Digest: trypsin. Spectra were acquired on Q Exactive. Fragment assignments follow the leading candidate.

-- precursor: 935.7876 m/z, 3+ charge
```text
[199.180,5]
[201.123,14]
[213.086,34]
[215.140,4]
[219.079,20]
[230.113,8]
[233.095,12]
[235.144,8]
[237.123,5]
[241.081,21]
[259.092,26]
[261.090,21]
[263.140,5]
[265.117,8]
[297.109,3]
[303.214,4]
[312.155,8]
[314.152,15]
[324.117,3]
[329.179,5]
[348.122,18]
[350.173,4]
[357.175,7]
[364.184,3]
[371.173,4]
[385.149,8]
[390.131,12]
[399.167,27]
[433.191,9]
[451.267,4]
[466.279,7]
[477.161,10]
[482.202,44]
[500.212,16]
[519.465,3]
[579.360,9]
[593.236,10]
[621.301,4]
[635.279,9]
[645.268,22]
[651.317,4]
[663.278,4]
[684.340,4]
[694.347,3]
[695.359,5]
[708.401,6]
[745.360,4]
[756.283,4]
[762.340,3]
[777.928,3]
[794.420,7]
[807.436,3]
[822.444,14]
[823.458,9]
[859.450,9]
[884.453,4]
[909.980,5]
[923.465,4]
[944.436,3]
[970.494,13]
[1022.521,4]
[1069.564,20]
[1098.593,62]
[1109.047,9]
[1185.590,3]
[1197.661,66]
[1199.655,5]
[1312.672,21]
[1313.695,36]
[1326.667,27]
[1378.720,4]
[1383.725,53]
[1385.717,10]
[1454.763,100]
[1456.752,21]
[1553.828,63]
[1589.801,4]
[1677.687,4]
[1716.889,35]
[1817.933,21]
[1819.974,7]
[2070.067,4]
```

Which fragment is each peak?
303.214 y(2), 466.279 y(3), 579.360 y(4), 708.401 y(5), 822.444 y(6), 1098.593 y(8), 1197.661 y(9), 1383.725 y(11), 1454.763 y(12), 1553.828 y(13), 1716.889 y(14), 1817.933 y(15), 201.123 b(2), 314.152 b(3)-H2O, 213.086 PD internal, 219.079 SM internal, 233.095 ME-CO internal, 235.144 YV-CO internal, 237.123 TY-CO internal, 241.081 EE-H2O internal, 259.092 EE internal, 261.090 ME internal, 263.140 YV internal, 265.117 TY internal, 348.122 SME internal, 357.175 LNE internal, 364.184 TYV internal, 390.131 MEE internal, 399.167 PDW internal, 477.161 SMEE internal, 500.212 PDWT internal, 663.278 PDWTY internal, 762.340 PDWTYV internal

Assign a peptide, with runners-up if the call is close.
ISMEEPDWTYVAADVYLNELYRK
P(correct): 99%
Competing matches: none in contention

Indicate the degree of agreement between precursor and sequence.
Referenced to the computed m/z of 935.7862, the error is +1.5 ppm.

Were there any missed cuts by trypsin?
1 altogether: after R22.

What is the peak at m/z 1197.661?
The m/z 1197.661 peak is y(9), meaning the last 9 residues (VYLNELYRK), charge 1+.